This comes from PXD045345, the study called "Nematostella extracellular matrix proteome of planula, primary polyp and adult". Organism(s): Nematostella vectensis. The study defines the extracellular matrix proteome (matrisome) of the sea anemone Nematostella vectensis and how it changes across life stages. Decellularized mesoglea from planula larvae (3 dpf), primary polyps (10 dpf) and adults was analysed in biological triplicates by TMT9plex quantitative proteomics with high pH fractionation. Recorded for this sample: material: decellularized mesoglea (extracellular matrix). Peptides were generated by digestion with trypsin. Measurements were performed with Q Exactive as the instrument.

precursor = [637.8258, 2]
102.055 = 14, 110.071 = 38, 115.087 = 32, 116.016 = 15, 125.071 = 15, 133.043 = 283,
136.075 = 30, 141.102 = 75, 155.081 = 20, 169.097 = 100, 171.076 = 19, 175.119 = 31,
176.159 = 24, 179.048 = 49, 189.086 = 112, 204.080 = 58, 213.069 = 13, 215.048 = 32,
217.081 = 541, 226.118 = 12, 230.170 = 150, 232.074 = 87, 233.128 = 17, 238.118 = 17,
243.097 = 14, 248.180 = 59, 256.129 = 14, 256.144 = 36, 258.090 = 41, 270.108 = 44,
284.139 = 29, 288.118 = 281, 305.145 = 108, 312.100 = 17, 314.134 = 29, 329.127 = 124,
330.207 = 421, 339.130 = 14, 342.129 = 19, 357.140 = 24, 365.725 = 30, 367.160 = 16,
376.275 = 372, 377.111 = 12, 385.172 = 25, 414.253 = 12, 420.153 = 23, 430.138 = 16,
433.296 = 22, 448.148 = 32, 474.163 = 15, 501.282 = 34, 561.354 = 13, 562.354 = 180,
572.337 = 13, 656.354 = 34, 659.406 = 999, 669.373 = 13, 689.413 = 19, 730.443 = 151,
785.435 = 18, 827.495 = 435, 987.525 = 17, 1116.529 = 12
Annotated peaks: 659.406 = y(3) | 217.081 = b(2) | 827.495 = y(5) | 376.275 = y(1) | 133.043 = immonium C(cam) | 288.118 = b(3) | 562.354 = y(2) | 730.443 = y(4) | 230.170 = tag ion | 329.127 = internal AC(cam)P | 189.086 = a(2) | 169.097 = internal PA | 232.074 = internal AC(cam) | 141.102 = internal PA-CO | 204.080 = internal AC(cam)-CO | 270.108 = b(3)-H2O | 258.090 = internal C(cam)P | 256.144 = internal PW-CO | 448.148 = b(4) | 365.725 = y(4) 2+ | 284.139 = internal PW | 420.153 = a(4) | 987.525 = y(6) | 430.138 = b(4)-H2O | 102.055 = immonium E | 414.253 = y(5) 2+
Potential peptides:
1. SEAC(cam)PAPWK(tmt) 0.99
Elemental formula: C54[13C]4H88N13[15N]O16S | Intensity explained: 76% | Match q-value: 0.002 | Taxon: Nematostella vectensis | Measured neutral mass: 1273.637 Da | Stretches of unproven order: S1-E2